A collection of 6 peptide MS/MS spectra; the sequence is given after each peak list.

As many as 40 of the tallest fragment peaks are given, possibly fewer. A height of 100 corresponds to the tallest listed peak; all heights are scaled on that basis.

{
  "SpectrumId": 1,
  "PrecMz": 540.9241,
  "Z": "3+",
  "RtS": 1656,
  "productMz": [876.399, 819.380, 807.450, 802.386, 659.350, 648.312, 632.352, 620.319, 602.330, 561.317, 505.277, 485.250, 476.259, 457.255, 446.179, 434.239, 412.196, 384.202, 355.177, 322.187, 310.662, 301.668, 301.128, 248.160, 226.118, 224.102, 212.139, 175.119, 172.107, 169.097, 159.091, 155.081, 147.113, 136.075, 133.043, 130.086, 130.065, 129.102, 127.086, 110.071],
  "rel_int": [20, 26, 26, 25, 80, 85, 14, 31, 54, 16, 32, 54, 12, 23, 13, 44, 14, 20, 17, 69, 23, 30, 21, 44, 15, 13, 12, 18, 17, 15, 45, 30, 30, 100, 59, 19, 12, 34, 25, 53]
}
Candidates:
#1 LAHYYPGC[+57.0215]GPAWTK (confidence 99%)
Bond coverage: 11 of 13
Stretches of unproven order: L1-H3
What each peak is: 110.07: immonium H | 127.09: internal-PG-CO | 129.10: y1-H2O | 130.09: y1-NH3 | 133.04: immonium C(cam) | 136.08: immonium Y | 147.11: y1 | 155.08: internal-PG | 159.09: immonium W | 169.10: internal-PA | 226.12: internal-GPA | 248.16: y2 | 301.13: internal-HY | 301.67: y5 2+ | 322.19: b3 | 355.18: internal-PAW | 412.20: internal-GPAW | 434.24: y3 | 457.26: a4 | 485.25: b4 | 505.28: y4 | 602.33: y5 | 620.32: a5 | 648.31: b5 | 659.35: y6 | 802.39: b7 | 819.38: y7 | 876.40: y8

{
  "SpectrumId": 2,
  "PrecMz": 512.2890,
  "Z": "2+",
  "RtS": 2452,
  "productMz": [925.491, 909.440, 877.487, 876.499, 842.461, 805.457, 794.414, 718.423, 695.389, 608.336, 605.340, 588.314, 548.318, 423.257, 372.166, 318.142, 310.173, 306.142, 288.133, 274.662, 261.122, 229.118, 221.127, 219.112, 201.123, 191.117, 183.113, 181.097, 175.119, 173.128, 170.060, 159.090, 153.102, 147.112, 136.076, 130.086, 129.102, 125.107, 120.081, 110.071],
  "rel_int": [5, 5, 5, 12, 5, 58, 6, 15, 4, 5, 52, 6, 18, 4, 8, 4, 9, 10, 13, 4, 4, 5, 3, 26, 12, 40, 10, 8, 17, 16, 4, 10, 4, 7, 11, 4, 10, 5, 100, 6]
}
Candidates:
#1 FASLGPYLR (confidence 90%)
Bond coverage: 6 of 8
Stretches of unproven order: P6-L8
What each peak is: 120.08: immonium F | 136.08: immonium Y | 173.13: internal-SL-CO | 175.12: y1 | 183.11: internal-SL-H2O | 191.12: a2 | 201.12: internal-SL | 219.11: b2 | 261.12: internal-PY | 274.66: y4 2+ | 288.13: b3-H2O | 306.14: b3 | 318.14: internal-GPY | 548.32: y4 | 588.31: y5-NH3 | 605.34: y5 | 718.42: y6 | 805.46: y7 | 876.50: y8

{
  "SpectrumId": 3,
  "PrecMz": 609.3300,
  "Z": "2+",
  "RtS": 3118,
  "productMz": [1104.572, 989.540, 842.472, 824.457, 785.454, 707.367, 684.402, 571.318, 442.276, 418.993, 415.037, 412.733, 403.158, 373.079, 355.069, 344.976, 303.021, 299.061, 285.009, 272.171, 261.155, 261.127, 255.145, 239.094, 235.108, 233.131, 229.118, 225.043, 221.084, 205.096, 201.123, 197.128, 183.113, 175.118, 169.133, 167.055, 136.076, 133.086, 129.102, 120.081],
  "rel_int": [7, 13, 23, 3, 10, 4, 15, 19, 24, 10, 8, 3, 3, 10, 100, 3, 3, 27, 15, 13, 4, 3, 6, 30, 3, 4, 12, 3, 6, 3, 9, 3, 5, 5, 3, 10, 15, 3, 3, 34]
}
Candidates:
#1 LDFGTLEGLPR (confidence 99%)
Bond coverage: 9 of 10
Stretches of unproven order: G8-L9
What each peak is: 120.08: immonium F | 175.12: y1 | 201.12: a2 | 205.10: internal-FG | 229.12: b2 | 255.15: y2-NH3 | 272.17: y2 | 412.73: y8-H2O 2+ | 442.28: y4 | 571.32: y5 | 684.40: y6 | 785.45: y7 | 824.46: y8-H2O | 842.47: y8 | 989.54: y9 | 1104.57: y10

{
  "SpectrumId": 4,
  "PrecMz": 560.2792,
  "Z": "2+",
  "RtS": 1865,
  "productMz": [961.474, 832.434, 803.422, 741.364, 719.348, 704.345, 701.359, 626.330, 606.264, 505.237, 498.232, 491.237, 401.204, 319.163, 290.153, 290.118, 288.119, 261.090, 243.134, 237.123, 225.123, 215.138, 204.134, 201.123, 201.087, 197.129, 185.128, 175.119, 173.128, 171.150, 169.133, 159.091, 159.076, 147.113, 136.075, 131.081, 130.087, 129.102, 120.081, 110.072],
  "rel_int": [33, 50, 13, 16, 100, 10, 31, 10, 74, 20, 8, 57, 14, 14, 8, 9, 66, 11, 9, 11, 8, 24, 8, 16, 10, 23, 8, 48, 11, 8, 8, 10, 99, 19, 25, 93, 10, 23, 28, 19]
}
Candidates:
#1 SAELLDNMAR (confidence 99%)
Bond coverage: 6 of 9
Stretches of unproven order: S1-A2, N7-A9
What each peak is: 131.08: a2 | 159.08: b2 | 175.12: y1 | 201.09: internal-AE | 215.14: internal-EL-CO | 225.12: internal-EL-H2O | 243.13: internal-EL | 288.12: b3 | 401.20: b4 | 491.24: y4 | 606.26: y5 | 719.35: y6 | 832.43: y7 | 961.47: y8

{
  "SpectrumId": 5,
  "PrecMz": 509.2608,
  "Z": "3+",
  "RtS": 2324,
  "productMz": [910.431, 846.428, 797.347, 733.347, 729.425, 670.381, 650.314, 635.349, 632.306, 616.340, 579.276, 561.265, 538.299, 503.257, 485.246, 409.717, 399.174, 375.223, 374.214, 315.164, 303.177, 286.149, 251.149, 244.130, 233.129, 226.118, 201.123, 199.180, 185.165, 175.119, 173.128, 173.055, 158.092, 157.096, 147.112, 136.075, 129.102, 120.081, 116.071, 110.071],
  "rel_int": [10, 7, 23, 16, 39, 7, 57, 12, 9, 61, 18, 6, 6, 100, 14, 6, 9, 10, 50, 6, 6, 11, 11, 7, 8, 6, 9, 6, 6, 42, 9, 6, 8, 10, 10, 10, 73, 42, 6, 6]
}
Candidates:
#1 KDTSFAM[+15.9949]LLEAQR (confidence 99%)
Bond coverage: 9 of 12
Stretches of unproven order: K1-D2, T3-F5
What each peak is: 120.08: immonium F | 158.09: y1-NH3 | 175.12: y1 | 226.12: b2-H2O | 244.13: b2 | 286.15: y2-NH3 | 303.18: y2 | 374.21: y3 | 399.17: b7 2+ | 485.25: y4-H2O | 503.26: y4 | 561.27: b5-H2O | 579.28: b5 | 616.34: y5 | 632.31: b6-H2O | 650.31: b6 | 729.43: y6 | 733.35: b7-CH4SO | 797.35: b7 | 910.43: b8

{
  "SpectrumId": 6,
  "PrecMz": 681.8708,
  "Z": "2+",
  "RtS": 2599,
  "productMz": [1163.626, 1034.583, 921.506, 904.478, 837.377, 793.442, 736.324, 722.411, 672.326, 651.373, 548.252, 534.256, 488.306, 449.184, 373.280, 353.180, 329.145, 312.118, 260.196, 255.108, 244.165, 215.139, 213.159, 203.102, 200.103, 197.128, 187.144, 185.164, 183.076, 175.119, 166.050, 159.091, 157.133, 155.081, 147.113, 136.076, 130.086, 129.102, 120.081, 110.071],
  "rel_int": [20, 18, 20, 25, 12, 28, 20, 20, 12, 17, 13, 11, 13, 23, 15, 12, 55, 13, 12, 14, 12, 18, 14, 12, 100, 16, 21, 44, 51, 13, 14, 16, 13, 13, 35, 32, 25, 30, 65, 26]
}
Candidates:
#1 AQEIQAAYDLIK (confidence 99%)
Bond coverage: 10 of 11
Stretches of unproven order: A1-Q2
What each peak is: 129.10: y1-H2O | 130.09: y1-NH3 | 136.08: immonium Y | 147.11: y1 | 183.08: b2-NH3 | 200.10: b2 | 260.20: y2 | 312.12: b3-NH3 | 329.15: b3 | 373.28: y3 | 488.31: y4 | 651.37: y5 | 722.41: y6 | 793.44: y7 | 904.48: y8-NH3 | 921.51: y8 | 1034.58: y9 | 1163.63: y10

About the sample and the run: For digestion, trypsin was used. Measured on Q Exactive (HCD).